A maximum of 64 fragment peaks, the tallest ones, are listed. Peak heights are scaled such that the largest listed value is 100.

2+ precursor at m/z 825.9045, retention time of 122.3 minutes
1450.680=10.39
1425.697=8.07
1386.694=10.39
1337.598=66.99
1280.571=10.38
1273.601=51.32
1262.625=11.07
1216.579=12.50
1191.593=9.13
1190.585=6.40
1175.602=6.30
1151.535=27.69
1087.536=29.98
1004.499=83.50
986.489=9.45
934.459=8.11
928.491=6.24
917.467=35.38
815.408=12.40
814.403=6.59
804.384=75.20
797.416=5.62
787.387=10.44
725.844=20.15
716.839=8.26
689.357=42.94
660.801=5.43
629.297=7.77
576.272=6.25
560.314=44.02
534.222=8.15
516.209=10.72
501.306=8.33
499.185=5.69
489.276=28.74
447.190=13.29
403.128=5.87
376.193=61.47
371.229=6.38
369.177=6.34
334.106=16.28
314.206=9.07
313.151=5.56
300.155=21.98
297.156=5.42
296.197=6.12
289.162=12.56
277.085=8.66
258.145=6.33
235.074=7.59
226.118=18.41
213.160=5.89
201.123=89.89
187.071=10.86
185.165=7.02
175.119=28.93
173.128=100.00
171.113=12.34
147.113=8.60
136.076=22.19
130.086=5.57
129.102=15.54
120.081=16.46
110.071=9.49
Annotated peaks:
175.119,y1 +R
289.162,y2 +N
376.193,y3 +S
489.276,y4 +L
560.314,y5 +A
689.357,y6 +E
804.384,y7 +D
917.467,y8 +L
1004.499,y9 +S
1151.535,y10 +M[+15.9949]
576.272,y10++
1280.571,y11 +E
1337.598,y12 +G
1450.680,y13 +L
725.844,y13++
201.123,b2 +SI
314.206,b3 +L
371.229,b4 +G
986.489,y9-H2O
1087.536,y10-CH4SO
1216.579,y11-CH4SO
1273.601,y12-CH4SO
716.839,y13-H2O++
296.197,b3-H2O
629.297,b6-H2O
173.128,a2
171.113,LG internal
187.071,GE internal
235.074,M[+15.9949]S internal
277.085,EM[+15.9949] internal
300.155,LGE internal
334.106,GEM[+15.9949] internal
447.190,LGEM[+15.9949] internal
Best candidate: SILGEM[+15.9949]SLDEALSNR
Certainty: near certain, 99%
Calculated monoisotopic mass: 1649.7931 Da
Mass error: +0.8 ppm
Backbone bonds with an ion: 13 of 14
Precursor neutral mass: 1649.794 Da

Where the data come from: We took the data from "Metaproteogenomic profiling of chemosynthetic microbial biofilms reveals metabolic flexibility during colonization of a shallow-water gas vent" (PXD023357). Metaproteogenomic study of filamentous chemosynthetic microbial biofilms at a shallow-water CO2/H2S gas vent, comparing a young biofilm (grown 4 days on glass slides) with an established filament community on rocks. One sample of each stage was analysed by label-free metaproteomics, with metagenomes used for protein identification. Conditions of this sample: organism: microbial mat metagenome (Epsilon- and Gammaproteobacteria); material: filamentous microbial biofilm; setting: shallow-water marine gas vent, about 3 m depth; extract: total protein, Laemmli buffer and urea, in-gel trypsin digest; method: label-free nanoLC-MS/MS, C18, Q Exactive HF, data-dependent acquisition. Enzymatic digestion was performed using trypsin.